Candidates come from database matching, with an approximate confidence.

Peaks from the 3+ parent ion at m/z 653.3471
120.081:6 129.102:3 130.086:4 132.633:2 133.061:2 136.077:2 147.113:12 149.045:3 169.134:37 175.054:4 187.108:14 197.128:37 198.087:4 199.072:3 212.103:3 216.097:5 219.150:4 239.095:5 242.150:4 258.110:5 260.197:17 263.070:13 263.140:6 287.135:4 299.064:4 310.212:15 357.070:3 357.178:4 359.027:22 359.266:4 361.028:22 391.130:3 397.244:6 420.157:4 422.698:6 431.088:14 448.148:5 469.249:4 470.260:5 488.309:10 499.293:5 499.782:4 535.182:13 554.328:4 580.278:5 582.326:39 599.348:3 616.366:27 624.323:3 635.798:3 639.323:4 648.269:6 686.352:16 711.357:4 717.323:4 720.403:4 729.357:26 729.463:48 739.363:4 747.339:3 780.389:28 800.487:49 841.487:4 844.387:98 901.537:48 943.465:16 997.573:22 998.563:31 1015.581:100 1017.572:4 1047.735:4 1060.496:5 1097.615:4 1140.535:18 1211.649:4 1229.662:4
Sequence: PVLSGGAM[Oxidation]DVNTALQEVLK
Estimated confidence: 99%
Also possible: none close
Modified residues: oxidation on M8; Formula: C84H144N22O29S; Precursor mass error: +0.2 ppm; Intensity explained: 72%; Backbone bonds with an ion: 14 of 18; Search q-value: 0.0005; Observed mass: 1957.019 Da; Cleavage: one end was not made by the enzyme
Peak annotations: {"y1-H2O": 129.102, "y1-NH3": 130.086, "y1": 147.113, "a2": 169.134, "b2": 197.128, "internal NT-H2O": 198.087, "internal NT": 216.097, "internal LQ": 242.150, "internal QE": 258.110, "y2": 260.197, "internal M[Oxidation]D": 263.070, "internal NTA": 287.135, "b3": 310.212, "internal QEV": 357.178, "y3": 359.266, "internal GAM[Oxidation]D": 391.130, "b4": 397.244, "internal LQEV": 470.260, "y4": 488.309, "y9-H2O 2+": 499.293, "y9-NH3 2+": 499.782, "a7": 554.328, "b7": 582.326, "y5": 616.366, "b8-H2O": 711.357, "b8": 729.357, "b9-CH4SO": 780.389, "y7": 800.487, "b9": 844.387, "y8": 901.537, "b10": 943.465, "y9-H2O": 997.573, "y9-NH3": 998.563, "y9": 1015.581, "y10-NH3": 1097.615, "b12-H2O": 1140.535, "y11": 1229.662}

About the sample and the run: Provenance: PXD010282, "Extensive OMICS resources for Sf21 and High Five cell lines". The study covers Spodoptera frugiperda and Trichoplusia ni. Experimental condition: strain: High Five; material: cells; extract: tryptic peptides, high pH reversed-phase prefractionated; method: MaxQuant Andromeda peak list, HCD FTMS. Cleavage enzyme: trypsin. Processing: isotope clusters collapsed and converted to charge 1; other peaks left as measured.